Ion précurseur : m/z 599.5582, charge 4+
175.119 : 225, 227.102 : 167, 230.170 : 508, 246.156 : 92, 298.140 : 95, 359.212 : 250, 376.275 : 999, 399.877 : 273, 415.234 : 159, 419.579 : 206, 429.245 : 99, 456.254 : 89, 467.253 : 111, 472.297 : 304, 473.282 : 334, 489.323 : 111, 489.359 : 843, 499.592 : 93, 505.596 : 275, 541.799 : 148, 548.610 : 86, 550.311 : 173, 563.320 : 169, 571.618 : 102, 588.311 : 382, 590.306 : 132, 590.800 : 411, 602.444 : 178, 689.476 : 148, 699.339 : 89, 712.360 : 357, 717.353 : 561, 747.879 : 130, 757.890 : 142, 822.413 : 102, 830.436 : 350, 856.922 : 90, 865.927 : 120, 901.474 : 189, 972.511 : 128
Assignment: [+229.1629]-RREEGAPGDPEAALEDNLAR, very high, 99%
Elemental formula: C96[13C]4H164N31[15N]O36
Theoretical neutral mass: 2394.2091 Da
Precursor mass error: -2.2 ppm
Matched intensity: 51%
From protein: Mannosyl-oligosaccharide 1,2-alpha-mannosidase IA (MAN1A1, P33908)
Precursor neutral mass: 2394.204 Da
Peaks accounted for:
- y1, 175.119
- y2, 246.156
- y4, 473.282
- y5, 588.311
- y6, 717.353
- y7, 830.436
- y8, 901.474
- y9, 972.511
- b5++, 429.245
- b8++, 541.799
- b9+++, 399.877
- b11++, 712.360
- b12++, 747.879
- y4-NH3, 456.254
- y6-H2O, 699.339
- b9-H2O++, 590.306
- b9-NH3++, 590.800
- int PE, 227.102
- int PEA, 298.140
- cleaved tag, 230.170

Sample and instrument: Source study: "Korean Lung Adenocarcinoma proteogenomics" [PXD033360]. The material is from Homo sapiens. Proteogenomic study of lung adenocarcinoma in never-smokers lacking EGFR and ALK alterations, integrating genome, transcriptome and TMT-based proteome and phosphoproteome of tumors and adjacent normal tissue. Tumors were classified into proliferation, immune, angiogenesis and metabolism subgroups with distinct outcomes. Each run is one high-pH fraction of a TMT 10-plex set mixing several patients' samples. Conditions of this sample: material: lung tissue; clinical group: never-smoker lung adenocarcinoma without EGFR or ALK alteration; extract: tryptic peptides, high-pH reversed-phase fraction, global proteome; fraction: 22. Protein digestion was performed with trypsin. Setup: Q Exactive, HCD.